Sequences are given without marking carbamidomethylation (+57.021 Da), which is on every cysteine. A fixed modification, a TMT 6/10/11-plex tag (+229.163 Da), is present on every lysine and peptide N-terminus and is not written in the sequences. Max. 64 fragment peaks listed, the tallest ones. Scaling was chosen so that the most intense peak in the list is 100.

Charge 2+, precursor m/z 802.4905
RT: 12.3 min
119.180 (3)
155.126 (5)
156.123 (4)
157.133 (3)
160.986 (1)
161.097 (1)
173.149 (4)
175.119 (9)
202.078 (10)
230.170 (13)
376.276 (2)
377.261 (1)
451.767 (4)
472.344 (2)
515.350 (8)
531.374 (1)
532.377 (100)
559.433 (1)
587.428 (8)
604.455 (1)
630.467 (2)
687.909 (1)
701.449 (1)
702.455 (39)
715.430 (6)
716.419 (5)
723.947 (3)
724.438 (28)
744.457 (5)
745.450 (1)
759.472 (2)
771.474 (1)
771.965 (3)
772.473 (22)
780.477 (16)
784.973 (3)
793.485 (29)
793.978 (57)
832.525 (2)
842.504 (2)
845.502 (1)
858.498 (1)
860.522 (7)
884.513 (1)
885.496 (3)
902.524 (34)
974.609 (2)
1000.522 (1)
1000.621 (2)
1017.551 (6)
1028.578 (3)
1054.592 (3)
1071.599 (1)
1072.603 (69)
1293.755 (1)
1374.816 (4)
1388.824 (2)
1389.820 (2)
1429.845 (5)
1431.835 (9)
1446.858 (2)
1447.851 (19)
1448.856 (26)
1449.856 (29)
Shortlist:
1. KDGTPDKR - 0.98
Formula: C61[13C]12H125N16[15N]3O20; Error: +0.2 ppm; Intensity explained: 63%; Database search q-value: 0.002; Precursor neutral mass: 1602.966 Da; Stretches of unproven order: P5-D6
Annotation: 175.12 = y1, 532.38 = y2, 744.46 = y4, 845.50 = y5, 902.52 = y6, 451.77 = y6++, 1017.55 = y7, 587.43 = b1, 702.46 = b2, 759.47 = b3, 860.52 = b4, 1072.60 = b6, 715.43 = b7++, 515.35 = y2-NH3, 884.51 = y6-H2O, 885.50 = y6-NH3, 1000.52 = y7-NH3, 1054.59 = b6-H2O, 559.43 = a1, 832.53 = a4, 793.49 = p-H2O++, 793.98 = p-NH3++, 230.17 = intact tag

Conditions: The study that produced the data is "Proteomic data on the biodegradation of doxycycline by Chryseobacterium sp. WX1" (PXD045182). The origin of the sample is Chryseobacterium sp. P567. Sample details: strain: WX1; material: cells; time: 24 h; medium: doxycycline degradation medium. Proteins were digested with trypsin. Precursors were fragmented using HCD; instrument: Orbitrap Exploris 480.